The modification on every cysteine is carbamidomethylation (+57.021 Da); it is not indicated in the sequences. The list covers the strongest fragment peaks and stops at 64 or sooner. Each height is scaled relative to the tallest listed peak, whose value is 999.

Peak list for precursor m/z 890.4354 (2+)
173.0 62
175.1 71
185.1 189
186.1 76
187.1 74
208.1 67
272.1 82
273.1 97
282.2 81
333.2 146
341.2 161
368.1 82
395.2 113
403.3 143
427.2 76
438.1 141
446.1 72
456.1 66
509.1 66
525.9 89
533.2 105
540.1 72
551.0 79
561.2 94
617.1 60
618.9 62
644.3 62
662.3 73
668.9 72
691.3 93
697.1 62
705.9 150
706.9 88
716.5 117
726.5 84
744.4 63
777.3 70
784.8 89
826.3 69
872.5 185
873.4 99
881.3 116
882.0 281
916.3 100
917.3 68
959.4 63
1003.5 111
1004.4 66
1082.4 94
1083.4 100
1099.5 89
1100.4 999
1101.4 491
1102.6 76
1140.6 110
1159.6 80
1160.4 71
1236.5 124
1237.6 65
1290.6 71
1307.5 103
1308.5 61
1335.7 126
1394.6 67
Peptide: QGSLSAK[Label:13C(6)15N(2)]PPESEGFGDR[Label:13C(6)15N(4)] [99%]
Mods: a heavy SILAC label on K7 and a heavy SILAC label on R17
Elemental formula: C62[13C]12H116N16[15N]6O28
Calculated mass: 1778.8554 Da
Error: +0.5 ppm
Protein match: Ankyrin repeat domain-containing protein 27 (ANKRD27, Q96NW4)
Species: Homo sapiens
Peak labels:
y1: 185.1
b3: 273.1
y2-H2O: 282.2
b4-H2O: 368.1
b5-NH3: 456.1
y5: 561.2
y11(2+): 618.9
b7-H2O: 662.3
y16(2+): 826.3
precursor-H2O(2+): 881.3
b10: 1003.5
b10 M+1: 1004.4
y10-H2O: 1082.4
y10-NH3: 1083.4
y10: 1100.4
y10 M+1: 1101.4
y11: 1236.5
y11 M+1: 1237.6
y12-NH3: 1290.6
y12: 1307.5
y12 M+1: 1308.5
y13: 1394.6

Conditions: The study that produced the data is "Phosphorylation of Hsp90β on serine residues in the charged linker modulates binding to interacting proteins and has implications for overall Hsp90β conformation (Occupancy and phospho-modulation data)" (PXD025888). In terms of species, the sample is from Homo sapiens. Spectrometer: Orbitrap Fusion. Fragments were measured at unit resolution, so match them within 0.5 m/z.